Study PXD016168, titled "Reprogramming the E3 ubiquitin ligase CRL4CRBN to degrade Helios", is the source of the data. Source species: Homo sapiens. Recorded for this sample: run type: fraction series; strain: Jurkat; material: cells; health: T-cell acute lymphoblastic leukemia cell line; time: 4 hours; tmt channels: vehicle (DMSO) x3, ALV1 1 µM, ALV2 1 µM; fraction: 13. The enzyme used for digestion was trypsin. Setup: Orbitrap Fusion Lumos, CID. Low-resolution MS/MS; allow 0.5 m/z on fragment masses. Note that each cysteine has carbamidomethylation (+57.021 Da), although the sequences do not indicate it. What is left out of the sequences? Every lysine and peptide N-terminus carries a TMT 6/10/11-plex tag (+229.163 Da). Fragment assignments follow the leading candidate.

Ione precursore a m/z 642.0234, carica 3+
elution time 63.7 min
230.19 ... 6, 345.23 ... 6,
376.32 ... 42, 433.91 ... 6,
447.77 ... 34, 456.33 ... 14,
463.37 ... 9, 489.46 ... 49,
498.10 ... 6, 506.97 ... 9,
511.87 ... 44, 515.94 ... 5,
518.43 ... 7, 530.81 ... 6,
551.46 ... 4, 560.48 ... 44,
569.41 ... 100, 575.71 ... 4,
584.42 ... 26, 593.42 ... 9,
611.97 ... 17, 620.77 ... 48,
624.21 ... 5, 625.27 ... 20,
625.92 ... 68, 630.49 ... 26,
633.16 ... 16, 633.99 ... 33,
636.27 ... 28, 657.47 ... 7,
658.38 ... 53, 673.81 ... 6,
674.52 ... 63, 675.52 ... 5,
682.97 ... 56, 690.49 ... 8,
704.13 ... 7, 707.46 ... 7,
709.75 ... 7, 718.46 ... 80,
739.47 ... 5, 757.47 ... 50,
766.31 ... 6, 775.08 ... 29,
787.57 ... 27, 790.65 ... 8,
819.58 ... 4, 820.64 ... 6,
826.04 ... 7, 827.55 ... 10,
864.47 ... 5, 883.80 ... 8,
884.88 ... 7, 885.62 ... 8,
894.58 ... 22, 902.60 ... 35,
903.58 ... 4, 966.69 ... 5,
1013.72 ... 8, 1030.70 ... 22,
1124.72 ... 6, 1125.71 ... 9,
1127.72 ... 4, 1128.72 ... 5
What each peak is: 376.32 [y1+], 489.46 [y2+], 560.48 [y3+], 674.52 [y4+], 787.57 [y5+], 902.60 [y6+], 1030.70 [y7+], 515.94 [y7++], 584.42 [y8++], 633.99 [y9++], 790.65 [y12++], 345.23 [b1+], 658.38 [b4+], 757.47 [b5+], 894.58 [b6+], 447.77 [b6++], 511.87 [b7++], 569.41 [b8++], 625.92 [b9++], 682.97 [b10++], 718.46 [b11++], 775.08 [b12++], 657.47 [y4-NH3+], 885.62 [y6-NH3+], 506.97 [y7-H2O++], 739.47 [b5-H2O+], 630.49 [a4+], 636.27 [precursor-H2O+++], 675.52 [y4+ isotope], 903.58 [y6+ isotope]
First choice: DSPEVHQDLNALK
Probability: 99%
Molecular formula: C78[13C]8H140N20[15N]2O27
Theoretical neutral mass: 1923.0467 Da
Bond coverage: 10 of 12
Protein match: Mediator of RNA polymerase II transcription subunit 9 (MED9, Q9NWA0)
Taxon: Homo sapiens
Order not fixed by the main ion series: S2-E4